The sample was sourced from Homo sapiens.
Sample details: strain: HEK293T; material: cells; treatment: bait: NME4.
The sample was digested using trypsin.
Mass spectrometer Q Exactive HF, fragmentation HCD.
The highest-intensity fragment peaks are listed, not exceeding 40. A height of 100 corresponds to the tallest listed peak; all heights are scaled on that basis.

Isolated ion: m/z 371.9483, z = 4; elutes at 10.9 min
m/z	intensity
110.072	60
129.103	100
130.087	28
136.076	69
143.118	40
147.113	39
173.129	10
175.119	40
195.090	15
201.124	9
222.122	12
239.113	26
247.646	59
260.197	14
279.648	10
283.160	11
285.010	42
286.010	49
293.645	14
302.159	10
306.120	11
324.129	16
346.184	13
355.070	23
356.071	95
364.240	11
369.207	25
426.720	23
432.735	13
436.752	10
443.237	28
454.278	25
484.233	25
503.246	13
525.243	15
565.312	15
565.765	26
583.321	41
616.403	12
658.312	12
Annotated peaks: y1 = 147.113; y2 = 260.197; y4 = 454.278; y5 = 583.321; b5 = 503.246; y1-H2O = 129.103; y1-NH3 = 130.087; y5-H2O = 565.312; y5-H2O²⁺ = 283.160; y8-NH3²⁺ = 432.735; b6-H2O²⁺ = 293.645; int. EGH-H2O = 306.120; int. EGH = 324.129; imm H = 110.072
Call: KETSGTQGIEGHLK
Estimated confidence: fairly confident, 90%
Lower-ranked matches: nothing close
Mods: none; Elemental formula: C62H105N19O23; Theoretical neutral mass: 1483.7631 Da; Precursor mass error: +0.7 ppm; Explained intensity: 36%; Bonds covered: 5 of 13; Protein's organism: Homo sapiens; Observed mass: 1483.764 Da